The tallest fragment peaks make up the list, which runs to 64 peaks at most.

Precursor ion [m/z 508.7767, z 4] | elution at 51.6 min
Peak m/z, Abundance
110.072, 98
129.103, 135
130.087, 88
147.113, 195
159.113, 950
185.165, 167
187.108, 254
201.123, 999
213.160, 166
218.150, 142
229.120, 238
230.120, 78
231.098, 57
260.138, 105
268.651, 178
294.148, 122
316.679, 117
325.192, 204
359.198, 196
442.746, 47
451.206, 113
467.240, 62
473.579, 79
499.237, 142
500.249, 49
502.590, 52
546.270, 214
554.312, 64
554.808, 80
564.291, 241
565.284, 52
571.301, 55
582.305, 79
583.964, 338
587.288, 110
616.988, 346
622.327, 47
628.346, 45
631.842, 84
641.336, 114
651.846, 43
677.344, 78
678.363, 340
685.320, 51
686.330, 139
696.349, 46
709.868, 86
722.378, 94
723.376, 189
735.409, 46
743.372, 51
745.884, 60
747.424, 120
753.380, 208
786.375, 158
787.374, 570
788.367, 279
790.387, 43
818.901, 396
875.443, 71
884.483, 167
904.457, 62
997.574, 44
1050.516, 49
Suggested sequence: AQHNLLTEQIHSLSIEAK (confidence 90%)
Mods: none; Formula: C88H146N26O29; Precursor mass error: +1.4 ppm; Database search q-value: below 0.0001; Observed mass: 2031.078 Da
Matched peaks: imm(H) at 110.072; y1-H2O at 129.103; y1-NH3 at 130.087; y1 at 147.113; y2-NH3 at 201.123; y2 at 218.150; y8 2+ at 442.746; b4 at 451.206; y10-H2O 2+ at 554.312; y10-NH3 2+ at 554.808; b5 at 564.291; y12 2+ at 678.363; y7 at 747.424; y8 at 884.483; y9 at 997.574

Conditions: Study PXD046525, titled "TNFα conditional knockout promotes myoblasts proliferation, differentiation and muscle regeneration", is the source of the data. Source species: Mus musculus. Sample details: material: primary myoblasts; genotype: floxed control (Tnf flox); time: 2 days differentiation; extract: cytoplasmic protein fraction. Cleavage enzyme: trypsin. These are HCD spectra acquired on Orbitrap Exploris 480.